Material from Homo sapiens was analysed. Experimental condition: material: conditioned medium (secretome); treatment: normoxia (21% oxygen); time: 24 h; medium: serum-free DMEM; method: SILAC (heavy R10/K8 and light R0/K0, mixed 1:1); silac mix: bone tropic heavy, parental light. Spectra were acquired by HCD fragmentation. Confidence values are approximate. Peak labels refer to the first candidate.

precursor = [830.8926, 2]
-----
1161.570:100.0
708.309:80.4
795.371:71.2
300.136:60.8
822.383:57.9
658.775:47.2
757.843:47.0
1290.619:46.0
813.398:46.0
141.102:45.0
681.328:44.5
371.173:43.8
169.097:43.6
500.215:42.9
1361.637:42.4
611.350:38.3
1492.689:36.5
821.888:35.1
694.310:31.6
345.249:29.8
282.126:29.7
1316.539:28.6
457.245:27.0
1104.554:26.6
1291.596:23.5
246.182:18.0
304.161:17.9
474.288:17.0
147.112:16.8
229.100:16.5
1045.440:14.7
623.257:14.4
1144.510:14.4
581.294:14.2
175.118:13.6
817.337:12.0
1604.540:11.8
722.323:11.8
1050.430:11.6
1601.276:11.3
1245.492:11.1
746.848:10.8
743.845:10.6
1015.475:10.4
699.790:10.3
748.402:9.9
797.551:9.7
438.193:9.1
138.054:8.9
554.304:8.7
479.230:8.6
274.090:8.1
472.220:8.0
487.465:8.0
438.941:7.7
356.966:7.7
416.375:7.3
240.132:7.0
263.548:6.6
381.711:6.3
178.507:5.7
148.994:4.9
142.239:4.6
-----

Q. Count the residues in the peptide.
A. It has 16 residues.

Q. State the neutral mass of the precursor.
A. 1659.771 Da, found by subtracting 1.00728 from the m/z and multiplying the difference by 2.

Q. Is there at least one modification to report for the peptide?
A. The answer is no.

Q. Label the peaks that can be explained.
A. 147.112 y1 +K; 246.182 y2 +V; 345.249 y3 +V; 474.288 y4 +E; 611.350 y5 +H; 748.402 y6 +H; 1104.554 y10; 1161.570 y11 +G; 581.294 y11++; 1290.619 y12 +E; 1361.637 y13 +A; 681.328 y13++; 1492.689 y14 +M; 746.848 y14++; 795.371 y15++ +P; 169.097 b2 +AP; 300.136 b3 +M; 371.173 b4 +A; 500.215 b5 +E; 1050.430 b11; 1316.539 b13 +HE; 658.775 b13++; 708.309 b14++ +V; 757.843 b15++ +V; 282.126 b3-H2O; 699.790 b14-NH3++; 141.102 a2; 472.220 a5; 821.888 p-H2O++; 822.383 p-NH3++; 229.100 internal PM

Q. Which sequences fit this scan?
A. {"APMAEGGGQNHHEVVK": 0.99}

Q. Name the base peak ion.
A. The peak at m/z 1161.570 belongs to y11, i.e. the last 11 residues (GGGQNHHEVVK), charge 1+.

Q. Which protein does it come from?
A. Vascular endothelial growth factor A, long form (VEGFA, P15692), residues 207 to 222.